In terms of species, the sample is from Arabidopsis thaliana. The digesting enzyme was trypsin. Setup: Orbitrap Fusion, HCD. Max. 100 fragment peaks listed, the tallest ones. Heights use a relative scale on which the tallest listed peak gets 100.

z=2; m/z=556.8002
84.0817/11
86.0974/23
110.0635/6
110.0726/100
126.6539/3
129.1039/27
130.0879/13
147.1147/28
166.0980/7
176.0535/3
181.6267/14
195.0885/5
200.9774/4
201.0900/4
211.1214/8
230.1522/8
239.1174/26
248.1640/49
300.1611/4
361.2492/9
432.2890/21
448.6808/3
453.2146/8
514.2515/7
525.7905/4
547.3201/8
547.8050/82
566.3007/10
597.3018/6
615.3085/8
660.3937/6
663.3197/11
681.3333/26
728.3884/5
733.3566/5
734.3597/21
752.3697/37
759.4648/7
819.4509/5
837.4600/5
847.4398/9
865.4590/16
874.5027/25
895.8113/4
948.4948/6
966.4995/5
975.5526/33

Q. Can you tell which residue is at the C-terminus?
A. K = lysine.

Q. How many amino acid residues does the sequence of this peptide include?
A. Residues: 10.

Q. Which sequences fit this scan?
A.
- HTDVLDAITK (99%)

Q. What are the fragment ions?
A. 84.0817 Imm-K-NH3, 86.0974 Imm-L/I, 110.0726 Imm-H, 129.1039 y(1)-H2O, 130.0879 y(1)-NH3, 147.1147 y(1), 211.1214 a(2), 230.1522 y(2)-H2O, 239.1174 b(2), 248.1640 y(2), 300.1611 int(LDA), 361.2492 y(3), 432.2890 y(4), 453.2146 b(4), 547.3201 y(5), 547.8050 precursor-H2O^2+, 566.3007 b(5), 660.3937 y(6), 663.3197 b(6)-H2O, 681.3333 b(6), 734.3597 b(7)-H2O, 752.3697 b(7), 759.4648 y(7), 837.4600 a(8), 847.4398 b(8)-H2O, 865.4590 b(8), 874.5027 y(8), 948.4948 b(9)-H2O, 966.4995 b(9), 975.5526 y(9)

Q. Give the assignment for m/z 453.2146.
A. That peak, m/z 453.2146, is b(4): the first 4 residues (HTDV), charge 1+.

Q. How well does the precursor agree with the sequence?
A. Expected m/z 556.8009; deviation -1.3 ppm.

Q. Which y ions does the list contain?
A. y1, y2, y3, y4, y5, y6, y7, y8 and y9.